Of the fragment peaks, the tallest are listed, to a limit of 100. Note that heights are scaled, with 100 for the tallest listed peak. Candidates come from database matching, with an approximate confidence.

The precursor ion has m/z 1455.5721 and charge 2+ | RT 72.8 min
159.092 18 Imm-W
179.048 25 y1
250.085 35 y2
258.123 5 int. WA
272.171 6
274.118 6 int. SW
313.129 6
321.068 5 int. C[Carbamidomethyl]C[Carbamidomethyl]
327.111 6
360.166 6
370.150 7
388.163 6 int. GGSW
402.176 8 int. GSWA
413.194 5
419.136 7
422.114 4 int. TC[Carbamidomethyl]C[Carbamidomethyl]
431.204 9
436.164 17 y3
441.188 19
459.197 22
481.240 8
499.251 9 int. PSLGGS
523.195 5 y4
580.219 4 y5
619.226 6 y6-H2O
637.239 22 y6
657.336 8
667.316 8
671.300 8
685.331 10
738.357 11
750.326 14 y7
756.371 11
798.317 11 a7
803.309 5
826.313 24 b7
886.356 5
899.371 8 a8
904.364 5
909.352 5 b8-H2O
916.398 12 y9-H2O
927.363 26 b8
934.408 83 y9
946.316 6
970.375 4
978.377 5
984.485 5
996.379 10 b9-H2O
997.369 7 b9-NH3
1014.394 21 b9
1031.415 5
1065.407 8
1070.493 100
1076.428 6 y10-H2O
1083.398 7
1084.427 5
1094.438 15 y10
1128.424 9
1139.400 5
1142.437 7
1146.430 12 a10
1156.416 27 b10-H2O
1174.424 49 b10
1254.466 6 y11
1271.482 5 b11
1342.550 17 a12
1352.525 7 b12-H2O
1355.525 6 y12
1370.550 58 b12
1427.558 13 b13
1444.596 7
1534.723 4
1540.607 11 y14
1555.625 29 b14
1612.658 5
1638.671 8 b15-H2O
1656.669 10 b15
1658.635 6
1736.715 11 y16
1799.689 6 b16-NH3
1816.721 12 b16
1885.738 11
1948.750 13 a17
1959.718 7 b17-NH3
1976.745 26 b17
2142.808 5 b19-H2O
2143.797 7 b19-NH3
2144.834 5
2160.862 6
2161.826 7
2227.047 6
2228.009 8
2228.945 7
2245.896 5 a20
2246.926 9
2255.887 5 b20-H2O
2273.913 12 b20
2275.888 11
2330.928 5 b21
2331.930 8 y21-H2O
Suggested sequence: DIGC[Carbamidomethyl]DQHTSC[Carbamidomethyl]PVGQTC[Carbamidomethyl]C[Carbamidomethyl]PSLGGSWAC[Carbamidomethyl] (99%)
PTMs: carbamidomethylation on C4, carbamidomethylation on C10, carbamidomethylation on C16, carbamidomethylation on C17 and carbamidomethylation on C26
Monoisotopic mass: 2909.1296 Da
Precursor error: +0.0 ppm
Backbone bonds with an ion: 18 of 25
Species: Homo sapiens
Precursor neutral mass: 2909.130 Da

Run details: Sample from Homo sapiens. Sample conditions: material: cells; genotype: wild type EGFR; extract: EGFR immunoprecipitate; method: AP-MS, Q Exactive. Fragmentation by HCD.